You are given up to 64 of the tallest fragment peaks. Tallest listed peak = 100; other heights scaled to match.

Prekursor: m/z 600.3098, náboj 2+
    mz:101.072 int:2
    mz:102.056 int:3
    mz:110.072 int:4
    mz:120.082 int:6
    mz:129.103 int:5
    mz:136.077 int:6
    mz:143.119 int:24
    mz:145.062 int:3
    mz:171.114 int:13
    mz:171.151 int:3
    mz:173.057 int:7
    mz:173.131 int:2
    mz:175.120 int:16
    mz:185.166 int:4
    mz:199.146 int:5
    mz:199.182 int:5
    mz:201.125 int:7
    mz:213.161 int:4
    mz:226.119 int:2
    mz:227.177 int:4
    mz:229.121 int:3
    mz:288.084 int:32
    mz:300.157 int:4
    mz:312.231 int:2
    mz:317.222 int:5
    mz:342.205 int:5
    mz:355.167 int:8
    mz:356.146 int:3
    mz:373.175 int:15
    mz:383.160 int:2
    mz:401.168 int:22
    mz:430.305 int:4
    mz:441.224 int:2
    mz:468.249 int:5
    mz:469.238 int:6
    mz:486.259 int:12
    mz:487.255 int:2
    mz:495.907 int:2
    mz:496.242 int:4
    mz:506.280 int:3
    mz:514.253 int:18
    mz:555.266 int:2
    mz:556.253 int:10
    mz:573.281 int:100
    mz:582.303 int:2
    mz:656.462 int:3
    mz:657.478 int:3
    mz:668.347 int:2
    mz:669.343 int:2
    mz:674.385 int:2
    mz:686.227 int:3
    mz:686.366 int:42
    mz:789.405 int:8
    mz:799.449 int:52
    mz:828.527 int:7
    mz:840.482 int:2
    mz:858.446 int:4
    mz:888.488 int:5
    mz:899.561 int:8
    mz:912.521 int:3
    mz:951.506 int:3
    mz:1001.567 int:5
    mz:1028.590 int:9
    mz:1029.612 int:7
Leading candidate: GDDILIPWDR
Match confidence: 0.99
Lower-ranked matches: none in contention
Mods: none
Calculated mass: 1198.5982 Da
Matched intensity: 64%
Bond coverage: 6 of 9
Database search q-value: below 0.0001
Source protein: Sporulation protein, YlmC/YmxH (DEACI_0179, A0A8S0W563)
Residues the ladder does not order: G1-D2, P7-D9
Annotated peaks: 145.06 is a2 | 173.06 is b2 | 175.12 is y1 | 199.18 is int(IL-CO) | 201.13 is int(DI-CO) | 227.18 is int(IL) | 229.12 is int(DI) | 288.08 is b3 | 342.21 is int(DIL) | 373.18 is a4 | 383.16 is b4-H2O | 401.17 is b4 | 486.26 is a5 | 496.24 is b5-H2O | 514.25 is b5 | 555.27 is y4-H2O | 556.25 is y4-NH3 | 573.28 is y4 | 669.34 is y5-NH3 | 686.37 is y5 | 799.45 is y6

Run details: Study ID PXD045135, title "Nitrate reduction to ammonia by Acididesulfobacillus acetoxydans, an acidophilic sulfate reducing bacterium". The sample was prepared from Acididesulfobacillus acetoxydans. Conditions of this sample: strain: DSM 29876; material: cells; medium: anoxic basal medium with glycerol and yeast extract; time: mid-exponential phase; treatment: nitrate as electron acceptor (20 mM nitrate). Proteins were subjected to digestion with trypsin. Run on Orbitrap Exploris 480, fragmented with HCD.